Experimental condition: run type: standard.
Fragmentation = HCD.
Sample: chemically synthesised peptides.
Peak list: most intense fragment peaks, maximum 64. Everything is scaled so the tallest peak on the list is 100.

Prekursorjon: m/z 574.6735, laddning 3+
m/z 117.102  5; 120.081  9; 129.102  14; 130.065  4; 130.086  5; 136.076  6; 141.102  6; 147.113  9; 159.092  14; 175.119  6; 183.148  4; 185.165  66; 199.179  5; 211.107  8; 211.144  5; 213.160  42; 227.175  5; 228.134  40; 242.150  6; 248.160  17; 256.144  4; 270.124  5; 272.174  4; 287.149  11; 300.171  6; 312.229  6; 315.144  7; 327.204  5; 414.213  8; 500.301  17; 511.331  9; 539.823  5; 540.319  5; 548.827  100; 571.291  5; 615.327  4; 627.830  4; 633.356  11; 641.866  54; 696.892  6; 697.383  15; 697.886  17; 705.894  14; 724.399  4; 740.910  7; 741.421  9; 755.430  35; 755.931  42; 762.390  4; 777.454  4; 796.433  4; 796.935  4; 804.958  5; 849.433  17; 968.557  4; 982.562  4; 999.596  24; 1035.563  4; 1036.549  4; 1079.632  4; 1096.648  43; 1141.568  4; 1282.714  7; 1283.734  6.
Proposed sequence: LVVQWPPGRLQTVTK (99%)
Formula: C80H132N22O20
Mass error: -0.1 ppm
Share of listed intensity explained: 77%
Bond coverage: 8 of 14
Observed mass: 1720.999 Da
Order taken from the database: P7-V13
Ion assignments: y1-H2O at 129.102, y1-NH3 at 130.086, y1 at 147.113, immonium W at 159.092, a2 at 185.165, b2 at 213.160, internal VQ at 228.134, internal LQ at 242.150, y2 at 248.160, internal QW-CO at 287.149, b3 at 312.229, internal QW at 315.144, internal VVQ at 327.204, internal VQW at 414.213, y9(2+) at 500.301, y10-H2O(2+) at 539.823, y10-NH3(2+) at 540.319, y10(2+) at 548.827, y11-NH3(2+) at 633.356, y11(2+) at 641.866, y12-H2O(2+) at 696.892, y12-NH3(2+) at 697.383, y12-NH3(2+) isotope at 697.886, y12(2+) at 705.894, y13(2+) at 755.430, y13(2+) isotope at 755.931, y14(2+) at 804.958, y9-NH3 at 982.562, y9 at 999.596, y10 at 1096.648